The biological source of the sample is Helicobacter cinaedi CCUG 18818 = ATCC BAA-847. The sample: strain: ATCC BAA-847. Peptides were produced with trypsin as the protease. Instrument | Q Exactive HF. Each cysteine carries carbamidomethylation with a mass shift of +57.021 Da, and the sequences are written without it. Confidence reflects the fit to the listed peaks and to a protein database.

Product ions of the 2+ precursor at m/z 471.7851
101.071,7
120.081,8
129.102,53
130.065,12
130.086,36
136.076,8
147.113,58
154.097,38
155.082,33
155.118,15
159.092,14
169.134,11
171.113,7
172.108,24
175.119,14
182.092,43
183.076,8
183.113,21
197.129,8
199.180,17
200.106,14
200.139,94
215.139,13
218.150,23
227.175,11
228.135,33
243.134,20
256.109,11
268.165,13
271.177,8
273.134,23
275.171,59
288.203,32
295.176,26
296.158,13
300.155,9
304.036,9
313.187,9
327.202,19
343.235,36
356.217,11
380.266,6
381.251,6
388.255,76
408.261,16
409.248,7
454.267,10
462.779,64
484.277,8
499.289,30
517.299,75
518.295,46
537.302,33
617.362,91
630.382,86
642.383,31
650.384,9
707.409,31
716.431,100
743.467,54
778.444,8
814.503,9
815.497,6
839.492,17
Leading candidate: QALLELGAK [high]
Elemental formula: C42H75N11O13; Calculated monoisotopic mass: 941.5546 Da; Backbone bonds with an ion: 8 of 8; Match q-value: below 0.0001; Protein match: Molybdopterin molybdenumtransferase (moeA_2, A0AAI8MNR8); Location: 257-265; Taxon: Helicobacter cinaedi; Precursor neutral mass: 941.556 Da
Assignments:
101.071,a1+
129.102,y1-H2O+
130.086,y1-NH3+
147.113,y1+
171.113,LG internal
172.108,a2+
182.092,b2-H2O+
183.076,b2-NH3+
199.180,LL-CO internal
200.139,y2-H2O+
215.139,LE-CO internal
218.150,y2+
227.175,LL internal
243.134,LE internal
275.171,y3+
295.176,b3-H2O+
296.158,b3-NH3+
300.155,ELG internal
313.187,b3+
356.217,LLE internal
388.255,y4+
408.261,b4-H2O+
409.248,b4-NH3+
462.779,parent-H2O++
499.289,y5-H2O+
517.299,y5+
537.302,b5-H2O+
630.382,y6+
650.384,b6-H2O+
707.409,b7-H2O+
743.467,y7+
778.444,b8-H2O+
814.503,y8+
Apparently also in the isolation window: NLVVTELR, charge 2, m/z 472.28; its peaks: y1+ 175.119, b2+ 228.135, y2+ 288.203, b3+ 327.202, y4+ 518.295, y5+ 617.362, y6+ 716.431